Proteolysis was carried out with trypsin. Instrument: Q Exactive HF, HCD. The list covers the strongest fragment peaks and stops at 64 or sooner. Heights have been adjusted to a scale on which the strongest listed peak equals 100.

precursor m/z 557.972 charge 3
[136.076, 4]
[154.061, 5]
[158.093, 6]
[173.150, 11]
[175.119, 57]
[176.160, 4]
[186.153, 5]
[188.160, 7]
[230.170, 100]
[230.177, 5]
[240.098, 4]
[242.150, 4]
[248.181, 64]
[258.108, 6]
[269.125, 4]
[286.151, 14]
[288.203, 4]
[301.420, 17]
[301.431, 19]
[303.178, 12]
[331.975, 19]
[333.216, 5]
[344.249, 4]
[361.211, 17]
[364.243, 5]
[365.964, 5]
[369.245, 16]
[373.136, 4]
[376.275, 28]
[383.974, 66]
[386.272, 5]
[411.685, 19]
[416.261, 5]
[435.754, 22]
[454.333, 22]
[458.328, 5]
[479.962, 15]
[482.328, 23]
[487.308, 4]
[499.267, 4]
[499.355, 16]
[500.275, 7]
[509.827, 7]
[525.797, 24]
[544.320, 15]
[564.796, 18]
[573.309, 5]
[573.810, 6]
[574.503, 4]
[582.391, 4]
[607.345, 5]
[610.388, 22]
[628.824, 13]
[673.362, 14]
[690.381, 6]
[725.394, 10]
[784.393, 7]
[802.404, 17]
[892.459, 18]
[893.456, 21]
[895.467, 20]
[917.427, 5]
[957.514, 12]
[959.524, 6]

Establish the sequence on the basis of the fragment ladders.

A precursor at m/z 557.972 with charge 3+ means a neutral mass of 1670.894 Da.

From a start of water plus a proton (19.018), the y ions read from the C-terminal end:
y1 175.119: +156.101 = R
y2 303.178: +128.059 = Q
y3 416.261: +113.083 = L/I
y4 544.320: +128.059 = Q
y5 673.362: +129.042 = E
y6 802.404: +129.042 = E
y7 917.427: +115.023 = D
MH+ minus the last y ion: 754.47 = an unread stretch

Stepping through the b ions from the N-terminus, beginning from a proton (1.007):
b1 386.272: +385.265 = R with the terminal +229.16
b2 499.355: +113.083 = L/I

b 499.355 plus y 917.427 differs from the neutral mass plus two protons by 256.13 = a gap consistent with Q + Q

These steps get as far as [TMT6plex]-RL{256.13}DEEQLQR, leaving the gaps open. Mass does not tell L from I, so L stands for either.

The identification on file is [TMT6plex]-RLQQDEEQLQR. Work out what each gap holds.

- QQ: calculated 256.117, observed 256.13
The whole peptide comes to 1670.890 Da, against 1670.894 measured.

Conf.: 99%
Annotation:
m/z 158.093: y1-NH3
m/z 175.119: y1
m/z 230.170: cleaved tag
m/z 286.151: y2-NH3
m/z 303.178: y2
m/z 373.136: int. QDE
m/z 386.272: b1
m/z 416.261: y3
m/z 435.754: b5++
m/z 482.328: b2-NH3
m/z 499.355: b2
m/z 500.275: b6++
m/z 544.320: y4
m/z 564.796: b7++
m/z 610.388: b3-NH3
m/z 628.824: b8++
m/z 673.362: y5
m/z 784.393: y6-H2O
m/z 802.404: y6
m/z 917.427: y7